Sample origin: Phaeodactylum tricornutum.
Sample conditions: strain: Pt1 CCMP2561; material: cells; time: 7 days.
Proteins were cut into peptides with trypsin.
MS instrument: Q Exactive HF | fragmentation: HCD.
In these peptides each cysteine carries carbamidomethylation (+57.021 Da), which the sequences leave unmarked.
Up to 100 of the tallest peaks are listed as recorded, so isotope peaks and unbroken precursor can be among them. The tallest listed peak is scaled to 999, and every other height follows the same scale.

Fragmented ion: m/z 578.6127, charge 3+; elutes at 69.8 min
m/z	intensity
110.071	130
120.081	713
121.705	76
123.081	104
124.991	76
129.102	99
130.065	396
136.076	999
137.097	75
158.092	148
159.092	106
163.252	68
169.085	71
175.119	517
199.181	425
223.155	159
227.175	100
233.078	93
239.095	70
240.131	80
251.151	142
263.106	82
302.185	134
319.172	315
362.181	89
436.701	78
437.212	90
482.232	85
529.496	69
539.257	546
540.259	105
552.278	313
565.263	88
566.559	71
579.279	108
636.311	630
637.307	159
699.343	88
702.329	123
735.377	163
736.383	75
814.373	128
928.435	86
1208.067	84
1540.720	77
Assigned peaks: 110.071 = Imm-H; 120.081 = Imm-F; 158.092 = y1-17; 175.119 = y1; 223.155 = a2; 251.151 = b2; 362.181 = b3-18; 437.212 = y3; 552.278 = b5; 636.311 = y5; 699.343 = b6; 735.377 = y6; 736.383 = y6 iso1; 814.373 = b7
Peptide: HIETAFDNAVAQFDR
Match probability: 0.99
Other contenders: none
Modified residues: none; Chemical formula: C76H112N22O25; Explained intensity: 40%; Bonds covered: 8 of 14; Protein: Uncharacterized protein (PTTT1_LOCUS7211, A0A8J9S3D6); Protein positions: 106-120; Organism: Phaeodactylum tricornutum; Observed mass: 1732.816 Da; Order not shown by the fragments: H1-I2, E3-A5, N8-A9, A11-Q12, F13-D14